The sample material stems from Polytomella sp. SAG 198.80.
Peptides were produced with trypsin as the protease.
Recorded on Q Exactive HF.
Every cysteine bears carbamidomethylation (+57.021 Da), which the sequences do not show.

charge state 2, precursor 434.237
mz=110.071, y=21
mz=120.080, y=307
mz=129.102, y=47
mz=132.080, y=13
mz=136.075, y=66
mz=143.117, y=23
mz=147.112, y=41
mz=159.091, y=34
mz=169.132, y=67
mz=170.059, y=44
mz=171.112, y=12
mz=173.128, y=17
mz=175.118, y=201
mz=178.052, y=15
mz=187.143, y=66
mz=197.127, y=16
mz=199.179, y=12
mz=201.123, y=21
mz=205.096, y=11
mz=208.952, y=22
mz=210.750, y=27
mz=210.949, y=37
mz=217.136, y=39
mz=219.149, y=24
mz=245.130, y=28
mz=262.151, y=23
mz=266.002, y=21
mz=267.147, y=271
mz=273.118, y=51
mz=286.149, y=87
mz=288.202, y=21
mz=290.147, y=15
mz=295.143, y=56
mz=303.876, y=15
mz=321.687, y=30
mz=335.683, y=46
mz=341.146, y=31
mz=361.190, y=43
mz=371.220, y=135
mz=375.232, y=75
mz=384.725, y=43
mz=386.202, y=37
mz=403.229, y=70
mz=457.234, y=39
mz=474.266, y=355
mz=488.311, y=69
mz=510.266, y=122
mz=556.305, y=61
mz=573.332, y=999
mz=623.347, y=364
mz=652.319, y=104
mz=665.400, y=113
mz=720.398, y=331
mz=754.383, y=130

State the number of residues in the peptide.
Number of residues: 7.

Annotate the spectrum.
573.332 [y5], 474.266 [y4], 720.398 [y6], 120.080 [immonium F], 267.147 [a2], 175.118 [y1], 403.229 [y3], 556.305 [y5-NH3], 295.143 [b2], 273.118 [y2-NH3], 457.234 [y4-NH3], 386.202 [y3-NH3], 143.117 [int VA-CO], 290.147 [y2], 171.112 [int VA]

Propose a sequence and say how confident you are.
FFVALDR (confidence 99%)

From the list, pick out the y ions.
y1, y2, y3, y4, y5 and y6.

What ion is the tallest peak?
m/z 573.332: y5, the last 5 residues (VALDR), charge 1+.

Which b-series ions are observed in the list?
b2.